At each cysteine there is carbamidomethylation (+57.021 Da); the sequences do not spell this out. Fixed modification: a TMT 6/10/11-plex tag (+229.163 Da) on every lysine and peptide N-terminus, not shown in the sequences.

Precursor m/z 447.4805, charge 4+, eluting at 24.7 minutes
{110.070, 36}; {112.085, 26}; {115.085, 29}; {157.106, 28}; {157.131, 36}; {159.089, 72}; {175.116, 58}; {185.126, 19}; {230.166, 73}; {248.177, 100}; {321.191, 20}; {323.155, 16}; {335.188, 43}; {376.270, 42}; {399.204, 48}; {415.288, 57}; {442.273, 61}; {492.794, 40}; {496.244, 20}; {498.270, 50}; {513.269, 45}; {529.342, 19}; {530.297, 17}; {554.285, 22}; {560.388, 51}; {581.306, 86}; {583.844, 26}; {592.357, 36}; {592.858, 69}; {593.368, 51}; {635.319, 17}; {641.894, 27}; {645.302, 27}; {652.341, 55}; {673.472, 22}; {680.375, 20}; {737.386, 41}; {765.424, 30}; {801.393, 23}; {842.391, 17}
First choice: LAQSNGWGVM[+15.9949]VSHR (probable, 90%)
Mods: oxidation on M10
Formula: C74[13C]4H124N23[15N]O22S
Monoisotopic mass: 1785.9147 Da
Matched intensity: 36%
Measured neutral mass: 1785.893 Da
Labelled peaks:
| m/z | ion |
|---|---|
| 581.31 | y5-CH4SO |
| 230.17 | tag ion |
| 159.09 | immonium W |
| 175.12 | y1 |
| 498.27 | y4 |
| 399.20 | y3 |
| 110.07 | immonium H |
| 157.11 | y1-H2O |
| 645.30 | y5 |
| 112.09 | immonium R-NH3 |
| 801.39 | y7 |
| 680.38 | y6-CH4SO |
| 323.16 | y5^2 |

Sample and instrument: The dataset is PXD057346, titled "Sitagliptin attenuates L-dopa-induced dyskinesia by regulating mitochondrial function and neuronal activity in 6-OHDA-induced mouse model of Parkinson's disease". Species sampled: Mus musculus. The study tests whether sitagliptin, an antidiabetic drug, reduces L-dopa-induced dyskinesia in a mouse model of Parkinson's disease made by unilateral 6-OHDA lesion. Lesioned mice received L-dopa with vehicle or with sitagliptin for 11 days, and striatal proteomes were compared by TMT 11-plex labelling with high-pH fractionation. Sample conditions: run type: fraction series; material: striatum; mixed conditions: vehicle + L-dopa and sitagliptin + L-dopa; fraction: fraction 01. The peptides come from proteins digested with trypsin. MS instrument: Orbitrap Exploris 240 | fragmentation: HCD.